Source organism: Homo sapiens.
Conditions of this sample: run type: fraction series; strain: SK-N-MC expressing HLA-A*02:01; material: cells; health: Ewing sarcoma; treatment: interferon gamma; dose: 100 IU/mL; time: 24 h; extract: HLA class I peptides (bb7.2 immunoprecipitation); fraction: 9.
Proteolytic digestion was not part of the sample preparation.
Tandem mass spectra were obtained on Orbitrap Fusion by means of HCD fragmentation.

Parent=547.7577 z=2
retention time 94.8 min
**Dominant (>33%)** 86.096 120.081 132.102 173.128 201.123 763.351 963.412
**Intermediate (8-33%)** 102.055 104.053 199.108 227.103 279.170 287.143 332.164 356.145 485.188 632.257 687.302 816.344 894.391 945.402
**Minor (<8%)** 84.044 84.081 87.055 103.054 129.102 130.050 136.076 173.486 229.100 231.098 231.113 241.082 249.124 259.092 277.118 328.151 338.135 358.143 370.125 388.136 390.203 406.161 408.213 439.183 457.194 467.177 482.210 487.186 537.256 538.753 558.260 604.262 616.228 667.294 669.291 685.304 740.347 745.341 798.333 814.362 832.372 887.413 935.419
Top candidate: SLMPEEEFL [99%]
PTMs: none
Molecular formula: C49H75N9O17S
Calculated monoisotopic mass: 1093.5002 Da
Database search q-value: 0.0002
Source protein: Splicing factor 3A subunit 1 (SF3A1, Q15459)
Location: 690-698
Protein's organism: Homo sapiens
Measured neutral mass: 1093.501 Da
Stretches of unproven order: S1-L2, P4-E5
Identified fragments: 84.044 = immonium E-18, 86.096 = immonium L/I, 102.055 = immonium E, 104.053 = immonium M, 120.081 = immonium F, 132.102 = y1, 173.128 = a2, 199.108 = int. PE-28, 201.123 = b2, 227.103 = int. PE, 229.100 = int. MP, 231.098 = int. EE-28, 241.082 = int. EE-18, 249.124 = int. EF-28, 259.092 = int. EE, 277.118 = int. EF, 279.170 = y2, 332.164 = b3, 338.135 = int. PEE-18, 356.145 = int. PEE, 358.143 = int. MPE, 370.125 = int. EEE-18, 388.136 = int. EEE, 390.203 = y3-18, 406.161 = int. EEF, 408.213 = y3, 485.188 = int. PEEE, 487.186 = int. MPEE, 537.256 = y4, 538.753 = prec-18^2, 558.260 = b5, 632.257 = int. PEEEF, 669.291 = b6-18, 687.302 = b6, 745.341 = y6-18, 763.351 = y6, 798.333 = b7-18, 816.344 = b7, 894.391 = y7, 935.419 = a8, 945.402 = b8-18, 963.412 = b8